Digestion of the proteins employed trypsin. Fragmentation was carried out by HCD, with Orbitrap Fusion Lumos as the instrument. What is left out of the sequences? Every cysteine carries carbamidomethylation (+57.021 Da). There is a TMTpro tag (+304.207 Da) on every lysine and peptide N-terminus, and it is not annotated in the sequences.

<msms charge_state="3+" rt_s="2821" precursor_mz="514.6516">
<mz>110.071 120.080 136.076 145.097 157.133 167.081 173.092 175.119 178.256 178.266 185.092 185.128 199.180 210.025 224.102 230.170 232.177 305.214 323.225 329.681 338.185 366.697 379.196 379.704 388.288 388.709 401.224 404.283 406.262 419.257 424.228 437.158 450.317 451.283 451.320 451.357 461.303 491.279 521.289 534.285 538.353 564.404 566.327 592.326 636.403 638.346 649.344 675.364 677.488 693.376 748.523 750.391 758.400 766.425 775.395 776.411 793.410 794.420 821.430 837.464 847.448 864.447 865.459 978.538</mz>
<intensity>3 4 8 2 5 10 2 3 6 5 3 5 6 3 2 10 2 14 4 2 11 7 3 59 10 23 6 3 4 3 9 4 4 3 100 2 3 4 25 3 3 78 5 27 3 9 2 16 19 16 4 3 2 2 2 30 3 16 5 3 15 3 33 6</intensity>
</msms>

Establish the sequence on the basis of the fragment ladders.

The precursor at m/z 514.6516, charge 3+, has a neutral mass of 1540.933 Da.

y series, C-terminal end first, starting from the mass of water plus a proton (19.018):
y1 451.320: +432.302 = K(+304.21)
y2 564.404: +113.084 = L/I
y3 677.488: +113.084 = L/I
y4 748.523: +71.035 = A
From: last y ion; to: whole peptide (MH+); difference: 793.42 = a gap that this step does not resolve

Starting from a proton (1.007), the b series reads from the N-terminus:
b1 406.262: +405.255 = T with the terminal +304.21
b2 521.289: +115.027 = D
b3 592.326: +71.037 = A
b4 693.376: +101.050 = T
b5 794.420: +101.044 = T
b6 865.459: +71.039 = A
b7 978.538: +113.079 = L/I
Subtracting water and the last b ion from MH+: 545.39 = a gap (could be K(+304.21) + L/I, in either order)

Sequence matched: TDATTAIIK (theoretical mass 1540.932 Da). Caveat: nothing in these steps tells L from I.

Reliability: 99%
Matched peaks: 451.320 [y1], 564.404 [y2], 865.459 [b6], 776.411 [b5-18], 592.326 [b3], 521.289 [b2], 677.488 [y3], 693.376 [b4], 675.364 [b4-18], 794.420 [b5], 847.448 [b6-18], 305.214 [whole tag], 978.538 [b7], 157.133 [internal-AI-28], 185.128 [internal-AI], 748.523 [y4], 406.262 [b1], 837.464 [a6], 766.425 [a5], 173.092 [internal-AT], 145.097 [internal-AT-28]